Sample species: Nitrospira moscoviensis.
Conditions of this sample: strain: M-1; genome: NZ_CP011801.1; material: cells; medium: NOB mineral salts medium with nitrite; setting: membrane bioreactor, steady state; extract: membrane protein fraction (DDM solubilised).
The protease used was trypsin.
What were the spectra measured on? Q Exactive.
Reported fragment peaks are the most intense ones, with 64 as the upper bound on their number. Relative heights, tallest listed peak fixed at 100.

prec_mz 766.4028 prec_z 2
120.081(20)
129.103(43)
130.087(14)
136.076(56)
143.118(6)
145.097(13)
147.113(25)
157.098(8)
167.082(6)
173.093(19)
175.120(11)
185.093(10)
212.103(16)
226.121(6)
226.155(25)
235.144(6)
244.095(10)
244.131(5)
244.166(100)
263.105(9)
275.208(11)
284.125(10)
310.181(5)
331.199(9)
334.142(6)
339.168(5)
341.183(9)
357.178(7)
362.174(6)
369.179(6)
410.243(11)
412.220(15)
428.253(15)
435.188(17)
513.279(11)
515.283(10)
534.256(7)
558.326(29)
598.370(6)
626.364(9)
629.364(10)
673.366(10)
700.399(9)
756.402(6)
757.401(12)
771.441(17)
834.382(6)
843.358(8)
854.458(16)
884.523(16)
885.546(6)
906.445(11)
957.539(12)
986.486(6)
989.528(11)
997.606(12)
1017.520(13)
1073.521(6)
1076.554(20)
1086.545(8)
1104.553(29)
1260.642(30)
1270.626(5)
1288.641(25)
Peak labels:
* 147.113 = y1 +K
* 244.166 = y2 +P
* 331.199 = y3 +S
* 428.253 = y4 +P
* 515.283 = y5 +S
* 906.445 = y8 +PMY
* 673.366 = y12 2+
* 244.095 = b3 +(fo)-SAG
* 357.178 = b4 +I
* 513.279 = b5 +R
* 626.364 = b6 +I
* 854.458 = b8 +PM
* 1017.520 = b9 +Y
* 1104.553 = b10 +S
* 1288.641 = b12 +PS
* 129.103 = y1-H2O
* 130.087 = y1-NH3
* 226.155 = y2-H2O
* 410.243 = y4-H2O
* 339.168 = b4-H2O
* 1086.545 = b10-H2O
* 1270.626 = b12-H2O
* 598.370 = a6
* 989.528 = a9
* 1076.554 = a10
* 1260.642 = a12
* 757.401 = prec-H2O 2+
* 157.098 = internal-SP-CO
* 167.082 = internal-SP-H2O
* 185.093 = internal-SP
* 369.179 = internal-SPSP
* 435.188 = internal-YSPS
* 136.076 = immonium Y
Peptide: (fo)-SAGIRIPMYSPSPK (prob. 85%)
Chemical formula: C68H110N18O20S
Calculated mass: 1530.7864 Da
Explained intensity: 65%
Backbone bonds with an ion: 11 of 13
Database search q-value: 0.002
Protein match: Glutamine synthetase (glnA, A0A0K2G9R8)
Position in protein: 339-352
Protein's organism: Nitrospira moscoviensis
Precursor neutral mass: 1530.791 Da
Order taken from the database: S1-A2, P7-M8